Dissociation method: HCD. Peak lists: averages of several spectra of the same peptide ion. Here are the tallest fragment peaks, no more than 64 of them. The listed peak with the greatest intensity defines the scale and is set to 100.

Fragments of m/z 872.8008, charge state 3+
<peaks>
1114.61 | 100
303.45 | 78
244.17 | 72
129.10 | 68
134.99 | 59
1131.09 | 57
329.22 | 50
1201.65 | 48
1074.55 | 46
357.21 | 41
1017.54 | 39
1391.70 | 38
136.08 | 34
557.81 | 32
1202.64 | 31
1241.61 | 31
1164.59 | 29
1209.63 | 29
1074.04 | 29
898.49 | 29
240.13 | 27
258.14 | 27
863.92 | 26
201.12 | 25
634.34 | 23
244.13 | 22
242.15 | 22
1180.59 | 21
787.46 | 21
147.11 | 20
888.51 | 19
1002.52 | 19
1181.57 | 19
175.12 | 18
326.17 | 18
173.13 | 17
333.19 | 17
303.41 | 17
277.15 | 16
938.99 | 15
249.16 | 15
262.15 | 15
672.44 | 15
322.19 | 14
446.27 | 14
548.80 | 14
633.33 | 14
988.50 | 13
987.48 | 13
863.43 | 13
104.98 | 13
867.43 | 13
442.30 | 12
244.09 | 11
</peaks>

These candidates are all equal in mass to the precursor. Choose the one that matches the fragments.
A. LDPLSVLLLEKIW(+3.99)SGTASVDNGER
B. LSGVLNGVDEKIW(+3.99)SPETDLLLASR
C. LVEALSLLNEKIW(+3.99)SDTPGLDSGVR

Result: B, LSGVLNGVDEKIW(+3.99)SPETDLLLASR. Totals of matched b and y ions: 2 for A, 16 for B and 3 for C.

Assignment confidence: 99%
Explained peaks: 1114.61 [y10], 329.22 [a4], 1201.65 [y11], 1074.55 [y19++ isotope], 357.21 [b4], 1391.70 [y12], 557.81 [y10++], 1202.64 [y11 isotope], 1074.04 [y19++], 240.13 [b3-H2O], 258.14 [b3], 201.12 [b2], 244.13 [internal SGV], 787.46 [y7], 888.51 [y8], 175.12 [y1], 173.13 [a2], 333.19 [y3], 938.99 [y16++], 262.15 [y2], 672.44 [y6], 446.27 [y4], 548.80 [y10-H2O++]